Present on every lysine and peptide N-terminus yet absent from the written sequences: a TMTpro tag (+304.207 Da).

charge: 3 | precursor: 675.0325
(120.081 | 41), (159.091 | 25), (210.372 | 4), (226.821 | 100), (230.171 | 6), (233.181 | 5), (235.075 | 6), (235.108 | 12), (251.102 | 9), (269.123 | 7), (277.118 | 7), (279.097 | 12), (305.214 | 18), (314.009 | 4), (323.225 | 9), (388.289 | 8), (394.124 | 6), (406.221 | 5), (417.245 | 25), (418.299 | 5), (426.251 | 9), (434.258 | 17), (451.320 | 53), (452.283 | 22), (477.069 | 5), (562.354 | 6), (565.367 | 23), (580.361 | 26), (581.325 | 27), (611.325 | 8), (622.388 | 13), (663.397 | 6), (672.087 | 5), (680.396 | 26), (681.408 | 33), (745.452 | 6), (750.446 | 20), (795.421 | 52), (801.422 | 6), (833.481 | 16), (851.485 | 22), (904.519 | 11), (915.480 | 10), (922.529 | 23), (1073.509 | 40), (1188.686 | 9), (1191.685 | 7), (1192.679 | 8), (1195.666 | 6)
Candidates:
- FLGQTAWSM[Oxidation]TEK | very high, 99%
PTMs: oxidation on M9
Calculated mass: 2022.0741 Da
Matched intensity: 45%
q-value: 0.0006
Source protein: Porin domain-containing protein (Bd1015, Q6MP51)
Residues: 130-141
Organism: Bdellovibrio bacteriovorus
Neutral mass: 2022.076 Da
Residues the ladder does not order: S8-M9
Peaks accounted for:
- 120.08: immonium F
- 159.09: immonium W
- 235.08: internal SM[Oxidation]
- 305.21: whole tag
- 451.32: y1
- 452.28: b1
- 562.35: y2-H2O
- 565.37: b2
- 580.36: y2
- 622.39: b3
- 663.40: y3-H2O
- 681.41: y3
- 750.45: b4
- 833.48: b5-H2O
- 851.49: b5
- 904.52: b6-H2O
- 915.48: y5
- 922.53: b6

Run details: The specimen is from Bdellovibrio bacteriovorus HD100. The sample: strain: HD100 and K-12 MG1655; material: cell pellet; genotype: wild type; medium: Ca/HEPES buffer. Enzyme: trypsin. Spectra from Orbitrap Fusion Lumos.